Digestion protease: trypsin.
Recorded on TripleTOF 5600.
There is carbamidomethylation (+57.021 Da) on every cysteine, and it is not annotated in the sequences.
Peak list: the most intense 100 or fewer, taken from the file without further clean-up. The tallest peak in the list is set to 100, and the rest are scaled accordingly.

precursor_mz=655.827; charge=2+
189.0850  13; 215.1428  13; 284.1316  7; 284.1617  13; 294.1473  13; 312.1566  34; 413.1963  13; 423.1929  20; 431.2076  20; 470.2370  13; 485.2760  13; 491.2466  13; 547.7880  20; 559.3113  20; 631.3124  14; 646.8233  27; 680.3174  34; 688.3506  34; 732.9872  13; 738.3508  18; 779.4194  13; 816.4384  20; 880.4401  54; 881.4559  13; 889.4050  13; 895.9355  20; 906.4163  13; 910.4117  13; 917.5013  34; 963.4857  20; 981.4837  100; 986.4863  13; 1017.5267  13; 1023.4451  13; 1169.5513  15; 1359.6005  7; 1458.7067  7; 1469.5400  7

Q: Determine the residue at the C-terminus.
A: Lysine (K).

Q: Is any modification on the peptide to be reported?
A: Yes. To be listed: oxidation on M10.

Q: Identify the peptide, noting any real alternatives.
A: DTITTVEKEM(ox)K
Estimated probability: 99%
Not ruled out: none

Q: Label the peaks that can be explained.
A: 981.48 (y8) | 880.44 (y7) | 312.16 (b3-H2O) | 680.32 (y5) | 646.82 (precursor-H2O++) | 423.19 (y3) | 431.21 (b4) | 547.79 (y9++) | 816.44 (y7-CH4SO) | 963.49 (y8-H2O) | 189.09 (a2) | 294.15 (y2) | 413.20 (b4-H2O) | 491.25 (y8++)

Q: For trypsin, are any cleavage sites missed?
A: 1, C-terminal to K8.